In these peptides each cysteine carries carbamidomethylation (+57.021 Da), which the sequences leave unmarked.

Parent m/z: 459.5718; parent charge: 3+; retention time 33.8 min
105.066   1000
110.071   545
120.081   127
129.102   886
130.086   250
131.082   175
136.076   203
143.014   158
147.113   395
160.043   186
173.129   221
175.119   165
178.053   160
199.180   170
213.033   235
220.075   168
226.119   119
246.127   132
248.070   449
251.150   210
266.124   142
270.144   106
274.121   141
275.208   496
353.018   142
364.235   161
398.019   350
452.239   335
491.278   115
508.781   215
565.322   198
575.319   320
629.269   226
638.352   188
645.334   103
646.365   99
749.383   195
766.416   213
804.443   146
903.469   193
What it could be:
* SCLLHQFTDKK | 0.99
Chemical formula: C60H97N17O18S
Matched intensity: 58%
Residues the ladder does not order: T8-D9
Peak identities:
imm(H) 110.071
imm(F) 120.081
y1-H2O 129.102
y1-NH3 130.086
y1 147.113
a2 220.075
internal-CL-CO 246.127
b2 248.070
internal-LH 251.150
internal-HQ 266.124
internal-CL 274.121
y2 275.208
internal-LLH 364.235
y7++ 452.239
y4 491.278
y8++ 508.781
y9++ 565.322
y5 638.352
y10++ 645.334
y6-NH3 749.383
y6 766.416
y7 903.469

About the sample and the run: Proteins were proteolysed with trypsin. Fragmentation: HCD; instrument: Q Exactive.